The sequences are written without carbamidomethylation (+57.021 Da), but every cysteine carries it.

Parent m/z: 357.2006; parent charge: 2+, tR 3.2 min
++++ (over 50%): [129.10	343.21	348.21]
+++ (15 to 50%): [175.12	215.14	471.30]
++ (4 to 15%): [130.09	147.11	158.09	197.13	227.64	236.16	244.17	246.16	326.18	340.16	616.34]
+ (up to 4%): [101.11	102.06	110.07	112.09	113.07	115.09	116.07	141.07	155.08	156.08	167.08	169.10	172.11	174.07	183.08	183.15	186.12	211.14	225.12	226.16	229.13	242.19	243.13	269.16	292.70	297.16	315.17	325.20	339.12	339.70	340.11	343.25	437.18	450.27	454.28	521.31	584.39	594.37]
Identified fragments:
ion	m/z
y1	147.11
y7	616.34
b2	155.08
b5	340.16
y1-18	129.10
y1-17	130.09
y2-18	242.19
b6-17	437.18
immonium K	101.11
Peptide: PGGAGNIK - likely

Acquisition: The sample analysed here came from Homo sapiens. Left ventricular myocardial biopsies from patients with aortic valve stenosis, mitral valve regurgitation and healthy donor hearts were profiled by label-free proteomics to find disease- and sex-specific protein changes. Individual samples were measured on an Orbitrap Fusion, and a pooled reference peptide mix from all groups was measured on a Q Exactive HF-X. Sample details: run type: pooled QC; method: Q Exactive HF-X, label-free data-dependent acquisition, unfractionated. Enzyme: trypsin. MS/MS fragmentation: HCD.